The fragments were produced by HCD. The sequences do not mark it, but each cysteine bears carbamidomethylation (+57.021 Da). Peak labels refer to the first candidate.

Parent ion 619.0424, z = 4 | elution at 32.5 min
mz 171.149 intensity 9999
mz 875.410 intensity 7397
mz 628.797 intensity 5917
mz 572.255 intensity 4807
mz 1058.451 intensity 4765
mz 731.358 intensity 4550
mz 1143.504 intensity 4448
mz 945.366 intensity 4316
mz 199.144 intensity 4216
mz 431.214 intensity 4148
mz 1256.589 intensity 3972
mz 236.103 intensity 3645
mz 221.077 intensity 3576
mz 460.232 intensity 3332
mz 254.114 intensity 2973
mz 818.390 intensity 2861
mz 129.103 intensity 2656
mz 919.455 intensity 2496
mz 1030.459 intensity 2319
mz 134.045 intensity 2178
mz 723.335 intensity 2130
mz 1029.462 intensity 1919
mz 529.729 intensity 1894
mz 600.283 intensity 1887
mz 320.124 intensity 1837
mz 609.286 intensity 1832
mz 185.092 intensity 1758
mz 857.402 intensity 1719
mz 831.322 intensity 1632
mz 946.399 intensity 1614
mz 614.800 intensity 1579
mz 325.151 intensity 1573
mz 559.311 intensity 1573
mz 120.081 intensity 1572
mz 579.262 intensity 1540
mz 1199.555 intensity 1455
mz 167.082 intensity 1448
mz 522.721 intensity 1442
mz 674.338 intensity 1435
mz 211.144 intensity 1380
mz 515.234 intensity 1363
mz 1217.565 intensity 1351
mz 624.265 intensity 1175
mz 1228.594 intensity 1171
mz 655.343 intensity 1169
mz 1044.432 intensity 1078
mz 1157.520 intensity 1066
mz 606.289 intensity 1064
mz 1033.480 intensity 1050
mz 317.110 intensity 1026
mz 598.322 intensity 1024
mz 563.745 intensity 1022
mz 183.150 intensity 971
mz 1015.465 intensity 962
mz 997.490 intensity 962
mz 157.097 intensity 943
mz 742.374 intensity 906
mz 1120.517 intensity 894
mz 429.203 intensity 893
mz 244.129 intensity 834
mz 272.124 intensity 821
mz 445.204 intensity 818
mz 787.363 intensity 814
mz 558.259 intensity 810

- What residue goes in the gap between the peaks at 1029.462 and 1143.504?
  The distance between the peaks is 114.042, which fits the residue mass of asparagine (N), 114.043.

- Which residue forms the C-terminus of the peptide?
  It is aspartate (D).

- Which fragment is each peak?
  134.045 -> y1, 221.077 -> y2, 431.214 -> y4, 559.311 -> y5, 674.338 -> y6, 731.358 -> y7, 818.390 -> y8, 875.410 -> y9, 1033.480 -> y11, 1120.517 -> y12, 1217.565 -> y13, 609.286 -> y13²⁺, 199.144 -> b2, 1029.462 -> b10, 515.234 -> b10²⁺, 1143.504 -> b11, 572.255 -> b11²⁺, 1256.589 -> b12, 628.797 -> b12²⁺, 857.402 -> y9-H2O, 429.203 -> y9-H2O²⁺, 1015.465 -> y11-H2O, 1199.555 -> y13-H2O, 600.283 -> y13-H2O²⁺, 563.745 -> b11-NH3²⁺, 171.149 -> a2, 1228.594 -> a12, 129.103 -> internal-VG-CO, 157.097 -> internal-VG, 167.082 -> internal-PS-H2O, 183.150 -> internal-LP-CO, 185.092 -> internal-PS, 211.144 -> internal-LP, 244.129 -> internal-DK, 272.124 -> internal-VGD, 317.110 -> internal-SDN, 1030.459 -> b10 isotope

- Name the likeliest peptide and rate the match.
  VVGDRENGSDNLPSSAGSGDKPLSD 0.99

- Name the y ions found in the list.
  y1, y2, y4, y5, y6, y7, y8, y9, y11, y12 and y13.

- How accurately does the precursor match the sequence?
  The theoretical value, m/z 619.0414, yields a relative error of +1.6 ppm.

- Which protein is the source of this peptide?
  Tumor protein D54 (TPD52L2, O43399), residues 178 to 202.

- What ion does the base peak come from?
  Peak at m/z 171.149, assigned a2: the first 2 residues (VV), charge 1+, minus CO.